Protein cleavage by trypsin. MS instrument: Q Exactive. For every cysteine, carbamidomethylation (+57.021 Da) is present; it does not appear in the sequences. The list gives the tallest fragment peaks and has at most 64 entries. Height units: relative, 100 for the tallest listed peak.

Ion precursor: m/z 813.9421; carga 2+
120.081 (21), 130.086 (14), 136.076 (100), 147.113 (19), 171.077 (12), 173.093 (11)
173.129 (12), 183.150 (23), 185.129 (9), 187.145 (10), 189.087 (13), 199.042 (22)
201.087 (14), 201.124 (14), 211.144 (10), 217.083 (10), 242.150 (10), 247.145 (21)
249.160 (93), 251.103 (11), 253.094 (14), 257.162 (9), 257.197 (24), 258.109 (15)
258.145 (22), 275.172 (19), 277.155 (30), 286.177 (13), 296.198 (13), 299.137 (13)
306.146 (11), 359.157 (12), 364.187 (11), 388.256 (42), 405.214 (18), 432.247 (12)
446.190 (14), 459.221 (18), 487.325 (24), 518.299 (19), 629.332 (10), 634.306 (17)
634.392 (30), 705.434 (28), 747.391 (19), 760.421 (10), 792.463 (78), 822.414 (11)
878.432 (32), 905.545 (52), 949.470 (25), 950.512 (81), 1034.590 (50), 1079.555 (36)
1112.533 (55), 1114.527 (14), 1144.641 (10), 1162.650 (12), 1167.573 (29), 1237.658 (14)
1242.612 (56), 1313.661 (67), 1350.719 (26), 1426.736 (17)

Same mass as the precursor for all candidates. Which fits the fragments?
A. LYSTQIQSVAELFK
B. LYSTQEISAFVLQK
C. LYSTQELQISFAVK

Pick B, LYSTQEISAFVLQK.

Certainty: confident, 99%
Annotated peaks: imm. Y at 136.076 | a2 at 249.160 | y7 at 792.463 | y8 at 905.545 | y9 at 1034.590 | y3 at 388.256 | b2 at 277.155 | y5 at 634.392 | y6 at 705.434 | y12 at 1350.719 | y4 at 487.325 | y2-NH3 at 258.145 | imm. F at 120.081 | int FV at 247.145 | y1 at 147.113 | y2 at 275.172 | int SAFV at 405.214 | int QE at 258.109 | int IS at 201.124 | y1-NH3 at 130.086 | int STQE at 446.190 | int ST at 189.087 | int ST-H2O at 171.077 | y10 at 1162.650 | int TQE at 359.157 | int IS-CO at 173.129 | b3 at 364.187 | int YS at 251.103 | int SAF at 306.146 | int LQ at 242.150 | y10-H2O at 1144.641 | y2-H2O at 257.162